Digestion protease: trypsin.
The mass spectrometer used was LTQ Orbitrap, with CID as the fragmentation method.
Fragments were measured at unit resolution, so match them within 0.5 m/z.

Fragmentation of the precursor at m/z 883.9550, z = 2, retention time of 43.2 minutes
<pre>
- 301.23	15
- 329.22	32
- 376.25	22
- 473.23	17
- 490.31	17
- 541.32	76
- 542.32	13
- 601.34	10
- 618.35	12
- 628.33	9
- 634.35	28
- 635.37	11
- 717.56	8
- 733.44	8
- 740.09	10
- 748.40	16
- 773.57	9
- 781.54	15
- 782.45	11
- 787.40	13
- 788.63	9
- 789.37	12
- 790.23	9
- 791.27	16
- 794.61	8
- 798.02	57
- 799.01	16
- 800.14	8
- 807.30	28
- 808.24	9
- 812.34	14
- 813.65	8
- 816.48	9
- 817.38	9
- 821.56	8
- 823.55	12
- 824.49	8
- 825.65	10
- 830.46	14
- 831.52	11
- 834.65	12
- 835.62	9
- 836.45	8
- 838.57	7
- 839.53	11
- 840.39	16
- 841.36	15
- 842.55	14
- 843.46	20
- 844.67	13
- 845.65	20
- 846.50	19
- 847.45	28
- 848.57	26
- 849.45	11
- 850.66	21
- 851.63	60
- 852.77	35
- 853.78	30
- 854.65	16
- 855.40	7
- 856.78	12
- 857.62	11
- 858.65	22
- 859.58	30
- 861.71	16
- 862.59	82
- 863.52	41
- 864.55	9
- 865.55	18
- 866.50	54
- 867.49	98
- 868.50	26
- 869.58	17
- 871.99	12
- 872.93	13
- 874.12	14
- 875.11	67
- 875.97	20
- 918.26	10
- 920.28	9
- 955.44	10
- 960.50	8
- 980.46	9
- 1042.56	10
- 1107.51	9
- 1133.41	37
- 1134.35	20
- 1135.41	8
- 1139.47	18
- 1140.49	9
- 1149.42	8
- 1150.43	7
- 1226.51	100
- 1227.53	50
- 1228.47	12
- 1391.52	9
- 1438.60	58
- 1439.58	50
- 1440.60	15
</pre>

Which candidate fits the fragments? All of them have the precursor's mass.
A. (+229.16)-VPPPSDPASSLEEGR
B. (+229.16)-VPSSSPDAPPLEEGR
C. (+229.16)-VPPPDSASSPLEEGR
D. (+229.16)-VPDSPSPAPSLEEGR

D: (+229.16)-VPDSPSPAPSLEEGR. Per candidate, the matched b and y ions number 5 for A, 4 for B, 7 for C and 13 for D.

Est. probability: 0.99
Assignments:
- y12, 1226.51
- b3, 541.32
- p-H2O 2+, 875.11
- y14, 1438.60
- y14 isotope, 1439.58
- y12 isotope, 1227.53
- b1, 329.22
- y11, 1139.47
- y4, 490.31
- y4-NH3, 473.23
- a1, 301.23
- b6, 812.34
- b3 isotope, 542.32
- y7, 787.40
- y9, 955.44
- y10, 1042.56
- y11 isotope, 1140.49
- b4, 628.33
- b8, 980.46
- b6-H2O, 794.61